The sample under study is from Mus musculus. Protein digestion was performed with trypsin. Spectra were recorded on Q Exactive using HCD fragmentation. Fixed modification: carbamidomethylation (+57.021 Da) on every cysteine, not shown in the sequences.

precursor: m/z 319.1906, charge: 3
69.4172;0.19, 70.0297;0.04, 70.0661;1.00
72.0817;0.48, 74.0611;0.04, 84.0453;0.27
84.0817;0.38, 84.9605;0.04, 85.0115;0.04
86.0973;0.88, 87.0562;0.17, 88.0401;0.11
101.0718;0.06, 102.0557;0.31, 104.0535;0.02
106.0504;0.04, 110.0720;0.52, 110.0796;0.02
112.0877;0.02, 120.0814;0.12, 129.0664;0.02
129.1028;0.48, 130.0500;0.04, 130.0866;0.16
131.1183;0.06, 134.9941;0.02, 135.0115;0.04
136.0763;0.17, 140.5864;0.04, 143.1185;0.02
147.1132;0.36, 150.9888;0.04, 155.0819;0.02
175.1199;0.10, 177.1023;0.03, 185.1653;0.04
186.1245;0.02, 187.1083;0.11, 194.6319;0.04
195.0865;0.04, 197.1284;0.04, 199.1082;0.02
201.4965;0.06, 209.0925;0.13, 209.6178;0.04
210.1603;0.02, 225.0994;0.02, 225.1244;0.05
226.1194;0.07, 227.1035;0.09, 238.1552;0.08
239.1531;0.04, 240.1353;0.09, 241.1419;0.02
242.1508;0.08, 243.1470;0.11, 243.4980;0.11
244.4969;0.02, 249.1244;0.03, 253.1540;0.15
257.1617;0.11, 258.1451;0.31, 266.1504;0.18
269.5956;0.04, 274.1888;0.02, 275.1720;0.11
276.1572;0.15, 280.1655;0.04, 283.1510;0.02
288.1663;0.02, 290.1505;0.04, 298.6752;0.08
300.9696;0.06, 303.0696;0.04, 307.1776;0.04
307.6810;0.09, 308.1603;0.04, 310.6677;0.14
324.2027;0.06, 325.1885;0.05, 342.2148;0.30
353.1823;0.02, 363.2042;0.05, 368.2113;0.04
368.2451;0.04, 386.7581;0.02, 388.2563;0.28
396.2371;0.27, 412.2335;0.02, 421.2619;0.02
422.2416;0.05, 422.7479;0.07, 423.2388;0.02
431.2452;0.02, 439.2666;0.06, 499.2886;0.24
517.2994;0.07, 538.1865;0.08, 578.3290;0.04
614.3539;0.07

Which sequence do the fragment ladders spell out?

For the precursor at m/z 319.1906 in charge state 3+, the neutral mass is 954.550 Da.

y series, read from the C-terminus, beginning at water plus a proton (19.018):
y1 147.1132: +128.0954 = K
y2 275.1720: +128.0588 = Q
y3 388.2563: +113.0843 = L/I
y4 517.2994: +129.0431 = E
y5 614.3539: +97.0545 = P
From the final y ion to the full peptide (MH+): 341.20 = residues not identified by this step

Start at 1.007 (a proton) and follow the b series from the N-terminus:
b2 243.1470: +242.1397 = a gap that fits E + L/I, or K + N (order open)
b3 342.2148: +99.0678 = V
b4 439.2666: +97.0518 = P

So far the sequence reads [242.1397 Da]VPELQK, with masses in place of the unread parts. L = Leu or Ile.

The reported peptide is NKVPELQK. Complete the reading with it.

242.1397: NK, 242.138 by calculation
Calculated mass 954.550 Da; observed 954.550 Da.

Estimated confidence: 0.99
Ion assignments:
70.0661  Imm-P
72.0817  Imm-V
74.0611  y1++
84.0453  Imm-E-H2O
84.0817  Imm-K-NH3
86.0973  Imm-L/I
87.0562  a1
101.0718  Imm-Q
102.0557  Imm-E
129.1028  y1-H2O
130.0866  y1-NH3
147.1132  y1
194.6319  y3++
197.1284  internal VP
199.1082  internal PE-CO
209.0925  internal PE-H2O
226.1194  b2-NH3
227.1035  internal PE
242.1508  internal LQ
243.1470  b2
257.1617  y2-H2O
258.1451  y2-NH3
275.1720  y2
298.6752  y5-H2O++
307.6810  y5++
324.2027  b3-H2O
325.1885  b3-NH3
342.2148  b3
388.2563  y3
421.2619  y7++
422.2416  b4-NH3
439.2666  b4
499.2886  y4-H2O
517.2994  y4
614.3539  y5